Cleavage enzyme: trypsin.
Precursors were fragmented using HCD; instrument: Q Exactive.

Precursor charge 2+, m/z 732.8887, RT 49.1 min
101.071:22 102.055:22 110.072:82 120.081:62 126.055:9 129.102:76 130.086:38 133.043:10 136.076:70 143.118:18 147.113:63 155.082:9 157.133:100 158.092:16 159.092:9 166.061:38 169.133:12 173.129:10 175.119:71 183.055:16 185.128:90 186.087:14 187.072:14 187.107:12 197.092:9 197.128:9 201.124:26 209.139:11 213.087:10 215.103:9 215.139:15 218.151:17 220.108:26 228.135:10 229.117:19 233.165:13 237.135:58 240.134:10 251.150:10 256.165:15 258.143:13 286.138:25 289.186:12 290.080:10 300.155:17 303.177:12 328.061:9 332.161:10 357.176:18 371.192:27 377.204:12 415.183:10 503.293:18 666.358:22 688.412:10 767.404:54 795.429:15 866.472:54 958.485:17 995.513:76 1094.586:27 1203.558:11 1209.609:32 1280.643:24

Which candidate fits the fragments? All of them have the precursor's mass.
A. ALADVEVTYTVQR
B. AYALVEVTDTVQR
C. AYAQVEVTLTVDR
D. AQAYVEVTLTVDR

Option A, ALADVEVTYTVQR. Series b and y, matched ions: 13 for A, 3 for B, 1 for C and 1 for D.

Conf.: 0.99
Annotated peaks:
y1	175.119
y2	303.177
y4	503.293
y5	666.358
y6	767.404
y7	866.472
y8	995.513
y9	1094.586
y10	1209.609
y11	1280.643
b2	185.128
b3	256.165
b4	371.192
y1-NH3	158.092
a2	157.133
int VT-CO	173.129
int AD	187.072
int DV-CO	187.107
int VT	201.124
int DV	215.103
int VQ	228.135
int VE	229.117
int ADV	286.138
int LAD	300.155
int ADVE	415.183
immonium Q	101.071
immonium E	102.055
immonium Y	136.076